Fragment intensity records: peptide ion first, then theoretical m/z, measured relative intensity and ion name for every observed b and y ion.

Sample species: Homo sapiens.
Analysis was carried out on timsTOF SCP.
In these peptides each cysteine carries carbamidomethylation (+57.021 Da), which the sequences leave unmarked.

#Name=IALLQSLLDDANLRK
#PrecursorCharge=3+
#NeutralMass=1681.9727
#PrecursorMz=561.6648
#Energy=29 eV
m/z (Th)|Abundance|label
298.213|0.47|b3
301.193|0.72|y5 2+
358.706|0.92|y6 2+
411.297|1.00|b4
472.762|0.59|y8 2+
530.341|0.44|y4
539.355|0.35|b5
572.820|0.73|y10 2+
601.378|0.49|y5
626.387|0.34|b6
636.849|0.74|y11 2+
693.391|0.65|y12 2+
716.405|0.59|y6
749.933|0.81|y13 2+
785.452|0.68|y14 2+
831.432|0.50|y7
944.516|0.43|y8
1144.632|0.41|y10
1272.691|0.35|y11

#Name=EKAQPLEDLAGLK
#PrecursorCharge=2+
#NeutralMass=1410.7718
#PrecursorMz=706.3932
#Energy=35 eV
m/z (Th)|Abundance|label
329.182|1.00|b3
388.255|0.89|y4
457.241|0.88|b4
616.366|0.56|y6
745.409|0.90|y7
858.493|0.37|y8
911.447|0.51|b8
955.546|0.57|y9
1083.604|0.71|y10
1154.642|0.79|y11

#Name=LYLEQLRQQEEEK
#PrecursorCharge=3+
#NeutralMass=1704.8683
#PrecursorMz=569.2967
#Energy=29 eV
m/z (Th)|Abundance|label
277.155|0.37|b2
405.198|0.27|y3
522.795|0.19|b8 2+
530.275|0.34|y8 2+
534.241|0.77|y4
594.304|0.31|y9 2+
658.826|0.53|y10 2+
662.299|0.22|y5
715.368|1.00|y11 2+
715.867|0.84|b11 2+
780.389|0.33|b12 2+
796.899|0.35|y12 2+
1187.601|0.22|y9

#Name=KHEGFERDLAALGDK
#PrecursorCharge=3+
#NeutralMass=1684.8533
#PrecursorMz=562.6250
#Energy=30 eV
m/z (Th)|Abundance|label
262.140|0.29|y2
266.161|0.30|b2
319.161|0.45|y3
395.204|0.27|b3
432.245|0.33|y4
503.282|0.25|y5
574.320|0.22|y6
592.296|0.41|b10 2+
599.294|0.37|b5
627.815|0.58|b11 2+
646.336|0.40|y12 2+
684.357|0.23|b12 2+
687.404|0.18|y7
710.857|0.59|y13 2+
712.868|0.45|b13 2+
728.336|0.12|b6
770.381|0.40|b14 2+
779.386|1.00|y14 2+
802.430|0.44|y8
1291.664|0.30|y12

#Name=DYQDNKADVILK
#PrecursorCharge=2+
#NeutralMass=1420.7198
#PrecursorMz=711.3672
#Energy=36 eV
m/z (Th)|Abundance|label
279.098|0.76|b2
407.156|0.61|b3
522.183|1.00|b4
786.508|0.70|y7
1162.537|0.08|b10

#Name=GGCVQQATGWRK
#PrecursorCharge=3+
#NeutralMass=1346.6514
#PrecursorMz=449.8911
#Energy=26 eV
m/z (Th)|Abundance|label
275.081|0.58|b3
374.149|0.22|b4
423.733|1.00|y7 2+
487.762|0.81|y8 2+
489.293|0.37|y3
502.208|0.33|b5
537.296|0.63|y9 2+
546.315|0.47|y4
617.311|0.83|y10 2+
630.266|0.44|b6
647.362|0.90|y5
718.399|0.43|y6
846.458|0.41|y7
974.517|0.47|y8

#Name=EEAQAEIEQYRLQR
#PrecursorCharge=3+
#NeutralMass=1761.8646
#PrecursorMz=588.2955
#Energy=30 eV
m/z (Th)|Abundance|label
330.130|0.40|b3
416.262|0.29|y3
432.246|0.45|y6 2+
458.188|0.57|b4
496.767|0.49|y7 2+
529.225|0.49|b5
553.309|0.44|y8 2+
617.831|0.86|y9 2+
653.349|0.65|y10 2+
717.378|0.73|y11 2+
752.897|1.00|y12 2+
771.352|0.91|b7

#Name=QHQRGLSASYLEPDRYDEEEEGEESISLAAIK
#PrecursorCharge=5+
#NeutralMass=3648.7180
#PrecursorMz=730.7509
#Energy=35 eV
m/z (Th)|Abundance|label
331.234|0.52|y3
401.755|0.83|y8 2+
402.271|0.60|y4
466.277|0.74|y9 2+
483.249|0.59|b9 2+
515.355|0.48|y5
564.781|0.76|b10 2+
602.387|0.98|y6
685.844|0.91|b12 2+
715.471|0.31|y7
720.390|0.55|b6
802.503|0.44|y8
931.546|0.35|y9
965.491|0.12|b9
1073.501|0.64|b18 2+
1128.554|0.42|b10
1138.022|1.00|b19 2+
1202.544|0.83|b20 2+